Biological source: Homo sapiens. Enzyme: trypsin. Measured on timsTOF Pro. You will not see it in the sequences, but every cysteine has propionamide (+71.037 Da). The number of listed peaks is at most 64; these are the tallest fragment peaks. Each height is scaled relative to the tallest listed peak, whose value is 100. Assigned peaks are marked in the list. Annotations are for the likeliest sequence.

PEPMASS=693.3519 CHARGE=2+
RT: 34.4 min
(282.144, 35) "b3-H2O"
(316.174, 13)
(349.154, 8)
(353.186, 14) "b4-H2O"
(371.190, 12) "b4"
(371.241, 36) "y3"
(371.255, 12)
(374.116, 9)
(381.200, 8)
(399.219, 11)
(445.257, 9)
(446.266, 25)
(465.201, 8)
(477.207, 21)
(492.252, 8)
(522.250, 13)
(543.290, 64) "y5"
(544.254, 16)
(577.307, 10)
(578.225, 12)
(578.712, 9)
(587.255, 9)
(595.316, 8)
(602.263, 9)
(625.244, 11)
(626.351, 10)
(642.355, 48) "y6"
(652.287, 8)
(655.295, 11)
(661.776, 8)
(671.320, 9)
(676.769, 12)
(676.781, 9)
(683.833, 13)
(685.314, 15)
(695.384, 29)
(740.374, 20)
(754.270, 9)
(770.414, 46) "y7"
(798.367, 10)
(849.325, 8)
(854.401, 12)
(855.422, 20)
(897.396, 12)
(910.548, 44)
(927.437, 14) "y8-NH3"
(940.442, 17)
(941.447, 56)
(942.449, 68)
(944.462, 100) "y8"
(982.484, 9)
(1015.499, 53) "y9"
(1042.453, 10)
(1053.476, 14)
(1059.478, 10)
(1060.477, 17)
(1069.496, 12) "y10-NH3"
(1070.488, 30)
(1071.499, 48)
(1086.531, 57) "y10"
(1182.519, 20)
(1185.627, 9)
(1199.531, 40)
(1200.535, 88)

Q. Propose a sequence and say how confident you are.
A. EAVAACQVGDPVR (confidence 99%)

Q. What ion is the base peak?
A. m/z 944.462 = y8; the last 8 residues (CQVGDPVR), charge 1+.

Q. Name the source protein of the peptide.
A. Trafficking protein particle complex subunit 9 (TRAPPC9, Q96Q05), residues 1030 to 1042.

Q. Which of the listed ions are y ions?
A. y3, y5, y6, y7, y8, y9 and y10.